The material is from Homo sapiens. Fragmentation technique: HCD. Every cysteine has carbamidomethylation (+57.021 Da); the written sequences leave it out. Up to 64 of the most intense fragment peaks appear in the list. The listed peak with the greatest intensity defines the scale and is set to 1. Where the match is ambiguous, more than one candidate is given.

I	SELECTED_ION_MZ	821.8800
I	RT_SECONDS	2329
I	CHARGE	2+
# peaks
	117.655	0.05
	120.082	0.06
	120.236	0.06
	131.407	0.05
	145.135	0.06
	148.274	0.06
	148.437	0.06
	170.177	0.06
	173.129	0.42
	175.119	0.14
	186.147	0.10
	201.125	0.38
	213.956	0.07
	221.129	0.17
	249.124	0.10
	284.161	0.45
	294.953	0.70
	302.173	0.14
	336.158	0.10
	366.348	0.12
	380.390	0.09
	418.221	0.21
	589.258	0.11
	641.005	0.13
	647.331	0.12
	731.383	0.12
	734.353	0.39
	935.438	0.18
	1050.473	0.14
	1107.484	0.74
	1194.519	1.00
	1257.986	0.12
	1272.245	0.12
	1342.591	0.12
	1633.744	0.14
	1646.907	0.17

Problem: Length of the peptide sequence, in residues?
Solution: Residues: 15.

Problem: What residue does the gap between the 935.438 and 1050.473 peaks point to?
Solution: The step is 115.035; aspartate (D) has residue mass 115.027 and matches it.

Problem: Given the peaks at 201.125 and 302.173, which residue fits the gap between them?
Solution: The residue matching the gap of 101.048 is threonine (T), residue mass 101.048.

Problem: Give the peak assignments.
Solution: 120.082 is imm F | 173.129 is a2 | 175.119 is y1 | 201.125 is b2 | 221.129 is int TF-CO | 249.124 is int TF | 284.161 is b3-H2O | 302.173 is b3 | 336.158 is int TFS | 418.221 is y3 | 589.258 is y11-NH3++ | 647.331 is y5 | 734.353 is y6 | 935.438 is y8 | 1050.473 is y9 | 1107.484 is y10 | 1194.519 is y11

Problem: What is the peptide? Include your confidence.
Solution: SLTFSGDNSSTQGWR (99%)

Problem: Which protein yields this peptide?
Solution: Sulfite oxidase, mitochondrial (SUOX, P51687), residues 42 to 56.

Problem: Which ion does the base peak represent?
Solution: The ion observed at m/z 1194.519 is y11. It represents the last 11 residues (SGDNSSTQGWR), charge 1+.